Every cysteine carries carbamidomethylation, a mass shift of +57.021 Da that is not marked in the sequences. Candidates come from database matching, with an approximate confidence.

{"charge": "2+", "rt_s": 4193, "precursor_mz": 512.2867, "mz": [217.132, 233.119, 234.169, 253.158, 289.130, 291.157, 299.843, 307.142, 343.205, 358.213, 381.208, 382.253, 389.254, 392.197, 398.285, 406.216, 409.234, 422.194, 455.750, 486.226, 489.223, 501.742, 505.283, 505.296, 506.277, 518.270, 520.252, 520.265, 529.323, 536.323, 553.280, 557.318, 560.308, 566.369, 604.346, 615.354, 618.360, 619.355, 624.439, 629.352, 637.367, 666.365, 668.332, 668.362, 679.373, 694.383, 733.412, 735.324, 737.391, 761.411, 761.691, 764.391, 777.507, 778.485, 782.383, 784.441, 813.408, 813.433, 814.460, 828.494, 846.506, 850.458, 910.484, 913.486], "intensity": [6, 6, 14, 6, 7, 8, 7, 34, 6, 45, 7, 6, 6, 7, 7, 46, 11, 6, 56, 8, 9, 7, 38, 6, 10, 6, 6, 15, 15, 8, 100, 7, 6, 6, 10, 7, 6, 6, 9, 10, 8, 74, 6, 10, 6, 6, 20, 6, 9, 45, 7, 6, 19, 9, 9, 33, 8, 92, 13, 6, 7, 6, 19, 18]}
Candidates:
* LPFLFVCK	99%
Modified residues: only the fixed ones
Molecular formula: C51H78N10O10S
Calculated monoisotopic mass: 1022.5623 Da
Precursor error: -3.4 ppm
Cleavages seen: 6 of 7
Observed mass: 1022.559 Da
Assigned peaks:
307.142 y2
358.213 b3
406.216 y3
455.750 y7²⁺
505.283 int(PFLF)
553.280 y4
604.346 int(PFLFV)
618.360 b5
666.365 y5
813.433 y6
910.484 y7

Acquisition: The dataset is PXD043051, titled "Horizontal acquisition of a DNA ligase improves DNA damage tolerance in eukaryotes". This one is from Adineta vaga. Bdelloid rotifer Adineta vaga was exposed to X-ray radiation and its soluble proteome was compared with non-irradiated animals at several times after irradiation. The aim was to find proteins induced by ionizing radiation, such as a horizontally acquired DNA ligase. Sample details: material: whole animal soluble protein extract. Enzyme used for proteolysis: trypsin. Instrument of acquisition: timsTOF Pro.